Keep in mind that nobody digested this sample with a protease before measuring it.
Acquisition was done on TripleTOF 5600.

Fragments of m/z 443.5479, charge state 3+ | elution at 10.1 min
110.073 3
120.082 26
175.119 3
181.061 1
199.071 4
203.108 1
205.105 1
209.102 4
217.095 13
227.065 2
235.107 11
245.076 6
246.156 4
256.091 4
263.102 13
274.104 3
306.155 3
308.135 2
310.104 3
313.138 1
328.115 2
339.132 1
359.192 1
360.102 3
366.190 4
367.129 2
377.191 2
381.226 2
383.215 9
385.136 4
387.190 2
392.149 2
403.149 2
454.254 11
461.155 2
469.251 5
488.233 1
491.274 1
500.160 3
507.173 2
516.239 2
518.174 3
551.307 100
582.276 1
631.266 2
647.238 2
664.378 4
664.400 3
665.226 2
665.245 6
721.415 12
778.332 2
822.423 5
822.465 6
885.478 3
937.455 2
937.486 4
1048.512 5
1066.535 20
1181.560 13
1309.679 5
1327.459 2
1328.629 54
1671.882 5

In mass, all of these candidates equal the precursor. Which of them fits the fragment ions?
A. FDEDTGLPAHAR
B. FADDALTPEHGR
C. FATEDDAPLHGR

Option: A; peptide: FDEDTGLPAHAR. Number of matched b and y ions: 17 for A, 2 for B and 2 for C.

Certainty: 0.99
Peak labels: 110.073: imm H; 120.082: imm F; 175.119: y1+; 209.102: int. AH; 227.065: int. DE-H2O; 235.107: a2+; 245.076: int. DE; 246.156: y2+; 263.102: b2+; 274.104: int. DTG; 306.155: int. PAH; 366.190: y3-NH3+; 383.215: y3+; 387.190: int. DTGL; 392.149: b3+; 403.149: int. EDTG; 454.254: y4+; 461.155: int. DEDT; 469.251: y9++; 507.173: b4+; 551.307: y5+; 582.276: y11-H2O++; 647.238: b6-H2O+; 664.378: y6+; 665.245: b6+; 721.415: y7+; 778.332: b7+; 822.465: y8+; 937.486: y9+; 1048.512: y10-H2O+; 1066.535: y10+; 1181.560: y11+; 1328.629: precursor+